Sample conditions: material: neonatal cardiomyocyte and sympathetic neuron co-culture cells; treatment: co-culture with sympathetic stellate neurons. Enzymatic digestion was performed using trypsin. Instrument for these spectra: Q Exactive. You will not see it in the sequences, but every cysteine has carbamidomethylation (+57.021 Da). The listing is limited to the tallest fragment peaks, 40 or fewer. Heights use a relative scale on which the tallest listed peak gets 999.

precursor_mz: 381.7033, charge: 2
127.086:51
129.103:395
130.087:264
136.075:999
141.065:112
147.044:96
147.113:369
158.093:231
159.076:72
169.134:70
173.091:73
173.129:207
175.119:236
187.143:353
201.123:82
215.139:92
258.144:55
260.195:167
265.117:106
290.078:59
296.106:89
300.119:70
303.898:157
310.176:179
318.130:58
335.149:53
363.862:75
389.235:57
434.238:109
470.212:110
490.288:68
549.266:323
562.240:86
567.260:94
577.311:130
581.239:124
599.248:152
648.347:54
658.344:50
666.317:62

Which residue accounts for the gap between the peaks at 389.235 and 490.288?
The peaks are 101.053 apart, matching threonine (T) with residue mass 101.048.

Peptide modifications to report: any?
Negative.

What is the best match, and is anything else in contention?
NASTELK
Estimated probability: 99%

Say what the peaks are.
130.087 y1-NH3, 147.113 y1, 158.093 a2, 260.195 y2, 389.235 y3, 490.288 y4, 577.311 y5, 648.347 y6